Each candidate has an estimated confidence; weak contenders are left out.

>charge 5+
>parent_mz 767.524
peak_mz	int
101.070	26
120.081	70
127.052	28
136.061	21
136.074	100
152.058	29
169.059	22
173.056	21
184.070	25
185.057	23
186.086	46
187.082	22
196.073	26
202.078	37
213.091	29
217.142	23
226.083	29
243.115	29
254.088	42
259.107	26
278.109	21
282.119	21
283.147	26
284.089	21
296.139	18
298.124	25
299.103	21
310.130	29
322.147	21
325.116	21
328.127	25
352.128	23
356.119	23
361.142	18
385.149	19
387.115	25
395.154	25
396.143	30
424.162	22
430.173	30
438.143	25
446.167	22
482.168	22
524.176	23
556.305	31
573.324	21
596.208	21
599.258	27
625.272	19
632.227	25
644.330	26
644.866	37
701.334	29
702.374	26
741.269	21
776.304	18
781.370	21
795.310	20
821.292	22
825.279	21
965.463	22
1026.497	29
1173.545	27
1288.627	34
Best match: NGGGSGSGGYNEGNSGGGQYFGGGQNDNPFGGNQNNQRR
Estimated probability: 60%
Alternative assignments: anything else (prob. 40%)
Interpreted peaks: imm Q at 101.07, imm F at 120.08, imm Y at 136.07, b5-NH3 at 356.12, b6 at 430.17, y4-NH3 at 556.31, y4 at 573.32, y11^2+ at 644.33, y12^2+ at 701.33, b10-H2O at 776.30, y9-NH3 at 1026.50, y10-NH3 at 1173.55

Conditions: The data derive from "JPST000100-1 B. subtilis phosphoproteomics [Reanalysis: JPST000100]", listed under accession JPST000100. Species: Bacillus subtilis. Experimental condition: extract: phosphopeptide enrichment. Enzyme used for proteolysis: trypsin. Instrument for these spectra: TripleTOF 5600.